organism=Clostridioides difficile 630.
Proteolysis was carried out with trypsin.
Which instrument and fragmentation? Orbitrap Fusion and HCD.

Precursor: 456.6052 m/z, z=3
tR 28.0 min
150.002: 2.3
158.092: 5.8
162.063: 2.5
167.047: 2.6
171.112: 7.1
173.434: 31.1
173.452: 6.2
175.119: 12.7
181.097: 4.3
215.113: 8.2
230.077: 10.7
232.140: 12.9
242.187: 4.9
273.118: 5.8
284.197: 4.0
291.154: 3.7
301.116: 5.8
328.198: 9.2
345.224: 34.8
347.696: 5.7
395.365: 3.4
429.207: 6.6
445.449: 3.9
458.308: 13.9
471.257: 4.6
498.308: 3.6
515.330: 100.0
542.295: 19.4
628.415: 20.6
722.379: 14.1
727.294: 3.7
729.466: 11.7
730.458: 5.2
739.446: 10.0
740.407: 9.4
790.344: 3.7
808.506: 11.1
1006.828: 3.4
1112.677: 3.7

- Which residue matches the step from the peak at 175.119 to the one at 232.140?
  For a gap of 57.021, the match is glycine (G), with residue mass 57.021.

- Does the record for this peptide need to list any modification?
  Nope.

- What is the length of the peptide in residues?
  Residues: 14.

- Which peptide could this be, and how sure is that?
  - LKGGDAPTLGILGR | confident

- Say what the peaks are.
  m/z 158.092: y(1)-NH3
m/z 171.112: int. LG
m/z 175.119: y(1)
m/z 215.113: y(2)-NH3
m/z 230.077: int. GGD
m/z 232.140: y(2)
m/z 242.187: b(2)
m/z 284.197: int. LGI
m/z 301.116: int. GGDA
m/z 328.198: y(3)-NH3
m/z 345.224: y(3)
m/z 458.308: y(4)
m/z 471.257: b(5)
m/z 498.308: y(5)-NH3
m/z 515.330: y(5)
m/z 542.295: b(6)
m/z 628.415: y(6)
m/z 722.379: b(8)-H2O
m/z 729.466: y(7)
m/z 808.506: y(8)-H2O

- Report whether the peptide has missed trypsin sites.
  1 in total, after K2.

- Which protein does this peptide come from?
  DUF1177 domain-containing protein (CD630_07800, Q189X3), residues 61 to 74.